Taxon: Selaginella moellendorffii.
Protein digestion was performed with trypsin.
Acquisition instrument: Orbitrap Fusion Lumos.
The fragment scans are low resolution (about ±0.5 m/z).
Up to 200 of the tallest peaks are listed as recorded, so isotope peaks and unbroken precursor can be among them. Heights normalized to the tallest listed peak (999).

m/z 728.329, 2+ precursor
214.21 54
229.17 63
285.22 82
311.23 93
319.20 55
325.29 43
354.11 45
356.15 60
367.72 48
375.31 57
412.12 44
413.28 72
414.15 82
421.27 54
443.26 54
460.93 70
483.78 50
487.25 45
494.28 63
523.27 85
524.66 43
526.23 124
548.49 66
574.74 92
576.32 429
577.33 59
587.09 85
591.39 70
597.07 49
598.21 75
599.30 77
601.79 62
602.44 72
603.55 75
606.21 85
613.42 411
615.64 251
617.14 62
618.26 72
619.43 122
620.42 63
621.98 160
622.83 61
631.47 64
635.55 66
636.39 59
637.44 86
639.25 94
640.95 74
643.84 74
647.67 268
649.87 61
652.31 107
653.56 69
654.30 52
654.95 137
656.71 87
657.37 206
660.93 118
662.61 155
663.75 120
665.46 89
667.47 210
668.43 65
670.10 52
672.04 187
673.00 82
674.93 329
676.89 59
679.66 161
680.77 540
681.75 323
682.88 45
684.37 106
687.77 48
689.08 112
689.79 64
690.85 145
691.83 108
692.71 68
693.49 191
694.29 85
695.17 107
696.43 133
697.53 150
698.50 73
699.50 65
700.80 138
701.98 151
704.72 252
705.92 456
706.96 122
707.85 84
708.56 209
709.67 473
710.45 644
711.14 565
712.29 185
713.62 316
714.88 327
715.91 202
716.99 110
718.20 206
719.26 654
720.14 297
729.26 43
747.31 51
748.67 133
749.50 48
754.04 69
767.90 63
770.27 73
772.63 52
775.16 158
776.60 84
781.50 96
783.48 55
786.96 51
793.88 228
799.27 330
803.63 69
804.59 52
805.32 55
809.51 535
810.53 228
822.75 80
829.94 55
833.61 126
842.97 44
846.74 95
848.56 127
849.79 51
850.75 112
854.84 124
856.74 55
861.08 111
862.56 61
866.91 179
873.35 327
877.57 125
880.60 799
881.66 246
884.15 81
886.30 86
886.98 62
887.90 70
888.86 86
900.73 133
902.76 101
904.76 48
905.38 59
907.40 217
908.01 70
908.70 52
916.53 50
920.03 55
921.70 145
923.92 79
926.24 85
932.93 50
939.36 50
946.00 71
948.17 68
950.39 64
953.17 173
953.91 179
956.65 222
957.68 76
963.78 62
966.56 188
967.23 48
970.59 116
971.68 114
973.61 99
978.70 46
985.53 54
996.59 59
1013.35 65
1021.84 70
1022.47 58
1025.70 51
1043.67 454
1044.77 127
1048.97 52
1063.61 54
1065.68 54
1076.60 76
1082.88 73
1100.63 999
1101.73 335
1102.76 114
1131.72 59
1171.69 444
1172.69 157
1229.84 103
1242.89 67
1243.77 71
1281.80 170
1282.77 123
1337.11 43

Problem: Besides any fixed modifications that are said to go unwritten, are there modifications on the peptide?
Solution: Yes (oxidation to kynurenine on W10).

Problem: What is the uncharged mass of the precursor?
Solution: 1454.643 Da [(m/z − 1.00728) × 2].

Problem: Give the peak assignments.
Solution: 375.31 -> y_3+ +AER | 809.51 -> y_6+ +EW[+3.9949]D | 880.60 -> y_7+ +A | 1043.67 -> y_8+ +Y | 1100.63 -> y_9+ +G | 1171.69 -> y_10+ +A | 621.98 -> y_11++ +A | 214.21 -> b_3+ +AAA | 285.22 -> b_4+ +A | 576.32 -> b_7+ +AGY | 776.60 -> b_9+ +AE | 966.56 -> b_10+ +W[+3.9949] | 1281.80 -> b_13+ +DAE | 862.56 -> y_7-H2O+ | 1025.70 -> y_8-H2O+ | 1063.61 -> b_11-H2O+ | 719.26 -> prec-H2O++ | 577.33 -> b_7+ isotope | 810.53 -> y_6+ isotope | 881.66 -> y_7+ isotope | 1044.77 -> y_8+ isotope | 1101.73 -> y_9+ isotope | 1172.69 -> y_10+ isotope | 1282.77 -> b_13+ isotope

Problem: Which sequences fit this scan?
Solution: AAAAAGYAEW[+3.9949]DAER (prob. 0.85)